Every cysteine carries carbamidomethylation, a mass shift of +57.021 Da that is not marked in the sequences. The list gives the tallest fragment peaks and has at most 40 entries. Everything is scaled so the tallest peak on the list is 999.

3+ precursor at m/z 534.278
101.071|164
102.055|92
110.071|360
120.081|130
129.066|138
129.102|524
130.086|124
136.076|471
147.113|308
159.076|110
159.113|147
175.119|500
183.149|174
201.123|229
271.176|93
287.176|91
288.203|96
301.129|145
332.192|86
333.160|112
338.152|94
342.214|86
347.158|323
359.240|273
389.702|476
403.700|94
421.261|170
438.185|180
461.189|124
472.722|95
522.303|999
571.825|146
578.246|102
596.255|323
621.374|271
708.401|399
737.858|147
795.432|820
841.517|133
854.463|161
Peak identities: 175.119 (y1+) | 288.203 (y2+) | 359.240 (y3+) | 522.303 (y4+) | 621.374 (y5+) | 708.401 (y6+) | 795.432 (y7+) | 301.129 (b2+) | 438.185 (b3+) | 596.255 (b5+) | 347.158 (b6++) | 403.700 (b7++) | 271.176 (y2-NH3+) | 342.214 (y3-NH3+) | 389.702 (y7-NH3++) | 578.246 (b5-H2O+) | 338.152 (b6-H2O++) | 159.076 (internal TG) | 201.123 (internal IS) | 110.071 (Imm-H) | 136.076 (Imm-Y)
Best candidate: YHHTGPISSVYAIR - 99%
Modified residues: none
Molecular formula: C73H109N21O20
Protein: Alanine--glyoxylate aminotransferase (DPMN_128970, A0A9D4H855)
Protein positions: 305-318
Order not shown by the fragments: Y1-H2, T4-G5

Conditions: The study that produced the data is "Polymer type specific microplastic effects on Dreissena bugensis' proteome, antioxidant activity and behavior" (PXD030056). Organism(s): Dreissena rostriformis bugensis. Sample details: material: digestive gland. For digestion, trypsin was used. Which instrument? Q Exactive HF-X.